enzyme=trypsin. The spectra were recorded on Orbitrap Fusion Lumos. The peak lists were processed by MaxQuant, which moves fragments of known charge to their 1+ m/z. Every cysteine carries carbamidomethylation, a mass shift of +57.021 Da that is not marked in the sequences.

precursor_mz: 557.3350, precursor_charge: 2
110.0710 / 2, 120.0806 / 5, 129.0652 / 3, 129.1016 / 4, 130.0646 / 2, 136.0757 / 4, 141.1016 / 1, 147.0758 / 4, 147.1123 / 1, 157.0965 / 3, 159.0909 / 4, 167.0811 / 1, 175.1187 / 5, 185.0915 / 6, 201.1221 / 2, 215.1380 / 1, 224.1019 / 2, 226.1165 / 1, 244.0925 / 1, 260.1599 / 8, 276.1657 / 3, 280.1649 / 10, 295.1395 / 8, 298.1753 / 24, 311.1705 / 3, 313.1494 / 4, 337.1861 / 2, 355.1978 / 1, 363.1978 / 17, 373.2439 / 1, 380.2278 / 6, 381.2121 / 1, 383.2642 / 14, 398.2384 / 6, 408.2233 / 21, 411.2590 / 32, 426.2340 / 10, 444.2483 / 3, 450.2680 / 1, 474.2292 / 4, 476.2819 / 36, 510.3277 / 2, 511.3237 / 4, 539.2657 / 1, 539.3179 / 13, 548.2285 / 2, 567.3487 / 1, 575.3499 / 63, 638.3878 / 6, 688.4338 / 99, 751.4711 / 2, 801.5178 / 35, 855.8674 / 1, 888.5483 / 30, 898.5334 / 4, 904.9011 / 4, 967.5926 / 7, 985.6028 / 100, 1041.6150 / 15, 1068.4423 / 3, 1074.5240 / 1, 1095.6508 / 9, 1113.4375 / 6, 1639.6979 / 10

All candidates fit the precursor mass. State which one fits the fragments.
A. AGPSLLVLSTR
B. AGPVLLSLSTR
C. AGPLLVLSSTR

Selected: A, AGPSLLVLSTR. The number of matched b and y ions is 16 for A, 10 for B and 8 for C.

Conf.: high, 99%
Peaks accounted for:
y1: 175.12
y2: 276.17
y3: 363.20
y4: 476.28
y5: 575.35
y6: 688.43
y7: 801.52
y8: 888.55
y9: 985.60
b2: 129.07
b3: 226.12
b4: 313.15
b5: 426.23
b6: 539.32
b7: 638.39
b8: 751.47
y9-H2O: 967.59
b4-H2O: 295.14
b5-H2O: 408.22
a5: 398.24
a6: 511.32
int. PS-CO: 157.10
int. PS-H2O: 167.08
int. PS: 185.09
int. SL: 201.12
int. PSL-H2O: 280.16
int. PSL: 298.18
int. GPSL: 355.20
int. PSLL: 411.26
int. PSLLV: 510.33